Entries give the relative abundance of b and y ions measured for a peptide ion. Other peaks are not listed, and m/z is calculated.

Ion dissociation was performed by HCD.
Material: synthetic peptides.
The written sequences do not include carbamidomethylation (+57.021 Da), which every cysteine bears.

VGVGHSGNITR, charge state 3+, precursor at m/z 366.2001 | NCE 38
157.097 18 b2
175.119 50 y1
256.166 3 b3
276.167 8 y2
392.707 14 y7^2+
421.217 7 y8^2+
503.294 5 y4
560.315 40 y5
647.347 100 y6
784.406 7 y7
841.427 22 y8

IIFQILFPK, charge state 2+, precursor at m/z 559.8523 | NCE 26
147.113 3 y1
227.175 31 b2
244.166 14 y2
374.244 2 b3
391.234 19 y3
446.768 15 y7^2+
502.302 8 b4
503.310 4 y8^2+
504.318 8 y4
615.386 6 b5
617.402 12 y5
728.471 3 b6
745.461 13 y6
875.539 3 b7
892.529 100 y7
1005.613 10 y8

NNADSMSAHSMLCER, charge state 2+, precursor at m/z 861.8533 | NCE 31
175.119 35 y1
229.093 76 b2
300.130 19 b3
464.192 35 y3
577.276 14 y4
611.262 13 y10^2+
654.778 59 y11^2+
708.317 40 y5
747.810 43 y13^2+
795.349 96 y6
804.832 16 y14^2+
932.408 100 y7
1003.445 77 y8
1090.477 86 y9
1221.517 38 y10
1308.549 48 y11
1423.576 19 y12

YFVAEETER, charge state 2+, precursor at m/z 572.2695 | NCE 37
175.119 21 y1
304.162 3 y2
311.139 51 b2
367.669 1 y6^2+
405.209 15 y3
410.207 4 b3
534.252 22 y4
663.294 28 y5
734.332 91 y6
833.400 100 y7
980.468 17 y8